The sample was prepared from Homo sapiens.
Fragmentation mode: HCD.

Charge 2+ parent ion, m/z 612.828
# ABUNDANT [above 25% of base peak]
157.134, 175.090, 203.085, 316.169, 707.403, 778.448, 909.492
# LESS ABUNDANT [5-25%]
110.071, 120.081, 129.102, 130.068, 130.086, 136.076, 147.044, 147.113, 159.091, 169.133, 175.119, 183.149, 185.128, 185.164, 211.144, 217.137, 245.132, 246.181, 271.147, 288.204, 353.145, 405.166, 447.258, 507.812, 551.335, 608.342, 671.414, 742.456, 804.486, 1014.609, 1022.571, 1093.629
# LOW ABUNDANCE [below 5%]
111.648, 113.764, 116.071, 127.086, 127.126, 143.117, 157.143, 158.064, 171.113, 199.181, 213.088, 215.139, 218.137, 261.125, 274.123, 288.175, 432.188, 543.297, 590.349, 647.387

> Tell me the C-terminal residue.
Lysine, written K.

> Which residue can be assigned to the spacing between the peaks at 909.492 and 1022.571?
That is a gap of 113.079, so it matches leucine or isoleucine (L/I) (residue mass 113.084).

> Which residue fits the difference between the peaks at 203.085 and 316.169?
Measured gap 113.084 versus residue mass 113.084: a match to leucine or isoleucine (L/I).

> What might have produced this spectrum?
MAIMAVNTFVK
Assignment confidence: 99%

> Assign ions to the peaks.
147.11 is y(1) | 246.18 is y(2) | 608.34 is y(5) | 707.40 is y(6) | 778.45 is y(7) | 909.49 is y(8) | 1022.57 is y(9) | 203.09 is b(2) | 316.17 is b(3) | 129.10 is y(1)-H2O | 130.09 is y(1)-NH3 | 175.09 is a(2) | 288.18 is a(3) | 143.12 is int AV-CO | 157.13 is int AI-CO | 171.11 is int AV | 185.13 is int AI | 217.14 is int IM-CO | 245.13 is int IM | 120.08 is immonium F

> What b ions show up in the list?
b2 and b3.